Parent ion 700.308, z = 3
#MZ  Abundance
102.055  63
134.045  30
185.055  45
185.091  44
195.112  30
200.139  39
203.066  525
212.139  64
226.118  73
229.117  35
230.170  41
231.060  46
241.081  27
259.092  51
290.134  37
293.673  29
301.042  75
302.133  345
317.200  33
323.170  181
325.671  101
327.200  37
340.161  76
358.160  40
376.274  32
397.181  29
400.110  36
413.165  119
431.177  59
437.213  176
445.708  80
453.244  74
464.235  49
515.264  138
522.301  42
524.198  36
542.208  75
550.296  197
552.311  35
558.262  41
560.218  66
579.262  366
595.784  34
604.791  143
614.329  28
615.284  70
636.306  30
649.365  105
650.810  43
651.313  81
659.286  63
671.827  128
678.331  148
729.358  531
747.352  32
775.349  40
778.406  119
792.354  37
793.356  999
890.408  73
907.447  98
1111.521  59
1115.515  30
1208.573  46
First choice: (tmt)-SM(ox)DVDPPQNLVEEVS(ph)D
Posterior probability: 0.99
Mods: a TMT 6/10/11-plex tag on the N-terminus, oxidation on M2 and phosphorylation on S15 | Calculated monoisotopic mass: 2097.9016 Da | Backbone bonds with an ion: 10 of 15 | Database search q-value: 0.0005 | Stretches of unproven order: P7-Q8, N9-E13
Ion assignments: E immonium 102.055, y1 134.045, int. PP 195.112, y2-98 203.066, int. PQ 226.118, int. VE 229.117, cleaved tag 230.170, int. EE-18 241.081, int. EE 259.092, y2 301.042, y3-98 302.133, b1 317.200, int. PPQ 323.170, int. NLV 327.200, int. PQN 340.161, int. VEE 358.160, y3 400.110, y4-98 431.177, int. PPQN 437.213, int. PQNL 453.244, b2 464.235, b3-64 515.264, int. PPQNL 550.296, int. PQNLV 552.311, y5-98 560.218, b3 579.262, b4-64 614.329, int. PPQNLV 649.365, y6-98 659.286, b4 678.331, b5-64 729.358, b5-18 775.349, b5 793.356, b6 890.408, y10-98 1111.521, b8 1115.515, y11-98 1208.573

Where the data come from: Derived from Danio rerio. The sample: material: liver; extract: IMAC phosphopeptide enrichment; tmt mix: wild type and elovl6 knockout livers. The protein sample was treated with trypsin for digestion. Fragmentation by HCD; spectra measured on Q Exactive Plus.